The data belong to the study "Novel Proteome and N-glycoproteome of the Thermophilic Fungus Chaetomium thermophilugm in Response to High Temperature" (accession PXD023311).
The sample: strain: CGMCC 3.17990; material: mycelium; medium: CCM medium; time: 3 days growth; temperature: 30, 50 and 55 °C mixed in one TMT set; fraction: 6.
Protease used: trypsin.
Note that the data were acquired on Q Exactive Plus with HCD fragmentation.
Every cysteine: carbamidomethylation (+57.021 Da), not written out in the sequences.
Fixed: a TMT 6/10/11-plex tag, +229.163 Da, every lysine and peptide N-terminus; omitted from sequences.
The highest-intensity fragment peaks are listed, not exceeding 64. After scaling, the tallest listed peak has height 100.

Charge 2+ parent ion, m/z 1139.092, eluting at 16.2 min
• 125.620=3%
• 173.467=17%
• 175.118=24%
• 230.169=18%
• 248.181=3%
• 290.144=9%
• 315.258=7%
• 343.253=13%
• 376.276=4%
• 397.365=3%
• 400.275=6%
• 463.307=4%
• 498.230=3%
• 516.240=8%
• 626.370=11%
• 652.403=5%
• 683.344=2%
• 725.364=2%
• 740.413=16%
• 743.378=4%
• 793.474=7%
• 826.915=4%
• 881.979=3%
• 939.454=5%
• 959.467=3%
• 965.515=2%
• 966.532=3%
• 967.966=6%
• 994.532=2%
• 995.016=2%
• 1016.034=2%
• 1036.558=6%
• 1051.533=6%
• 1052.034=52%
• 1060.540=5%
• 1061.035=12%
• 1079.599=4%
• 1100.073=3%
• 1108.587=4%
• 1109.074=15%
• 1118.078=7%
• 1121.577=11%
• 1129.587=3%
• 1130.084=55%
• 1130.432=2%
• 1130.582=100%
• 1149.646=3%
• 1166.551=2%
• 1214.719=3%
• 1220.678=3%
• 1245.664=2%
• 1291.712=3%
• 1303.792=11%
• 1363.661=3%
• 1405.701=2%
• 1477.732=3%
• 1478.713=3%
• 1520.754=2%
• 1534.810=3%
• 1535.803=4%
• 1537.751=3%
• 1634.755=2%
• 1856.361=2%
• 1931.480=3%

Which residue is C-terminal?
Arginine, i.e. R.

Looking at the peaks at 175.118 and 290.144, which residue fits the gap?
The gap comes to 115.026. The residue that fits is aspartate (D), residue mass 115.027.

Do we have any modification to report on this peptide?
No, nothing to report.

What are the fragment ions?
[(175.118, "y1"), (230.169, "whole tag"), (290.144, "y2"), (315.258, "a1"), (343.253, "b1"), (400.275, "b2"), (498.230, "y4-H2O"), (516.240, "y4"), (626.370, "b4"), (725.364, "y6-H2O"), (740.413, "b5"), (743.378, "y6"), (939.454, "y18++"), (965.515, "b7"), (967.966, "y19++"), (994.532, "b18++"), (1036.558, "b8"), (1052.034, "b19++"), (1130.084, "p-H2O++"), (1130.582, "p-NH3++"), (1149.646, "b9"), (1220.678, "b10"), (1291.712, "b11"), (1520.754, "y15-NH3"), (1534.810, "b14"), (1535.803, "b14 isotope"), (1537.751, "y15")]

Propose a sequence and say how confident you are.
IGPENPQALAAGGEARPEDR (secure)

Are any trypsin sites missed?
No missed cleavages.

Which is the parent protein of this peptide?
Presequence protease, mitochondrial (CTHT_0066280, G0SGG8, Chaetomium thermophilum), residues 164 to 183.

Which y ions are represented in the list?
y1, y2, y4, y6, y15, y18 and y19.